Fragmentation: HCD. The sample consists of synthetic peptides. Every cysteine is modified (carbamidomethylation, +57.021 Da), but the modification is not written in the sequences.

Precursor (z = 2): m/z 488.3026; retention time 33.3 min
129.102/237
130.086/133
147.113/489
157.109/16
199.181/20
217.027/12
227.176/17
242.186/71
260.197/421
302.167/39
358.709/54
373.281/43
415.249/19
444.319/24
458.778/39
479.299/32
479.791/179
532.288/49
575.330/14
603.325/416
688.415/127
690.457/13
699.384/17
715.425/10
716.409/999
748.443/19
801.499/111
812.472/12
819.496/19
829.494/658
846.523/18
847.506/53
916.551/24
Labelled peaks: 147.11 y1, 260.20 y2, 373.28 y3, 444.32 y4, 690.46 y6, 819.50 y7, 532.29 b4, 603.33 b5, 302.17 b5 2+, 716.41 b6, 358.71 b6 2+, 829.49 b7, 415.25 b7 2+, 129.10 y1-H2O, 130.09 y1-NH3, 242.19 y2-H2O, 699.38 b6-NH3, 812.47 b7-NH3, 575.33 a5, 688.42 a6, 801.50 a7, 479.30 parent-H2O 2+, 479.79 parent-NH3 2+, 199.18 IL-CO internal, 227.18 IL internal
First choice: REFVAILK [99%]
Molecular formula: C46H78N12O11 | Precursor mass error: -0.7 ppm | Share of listed intensity explained: 96% | Residues the ladder does not order: F3-V4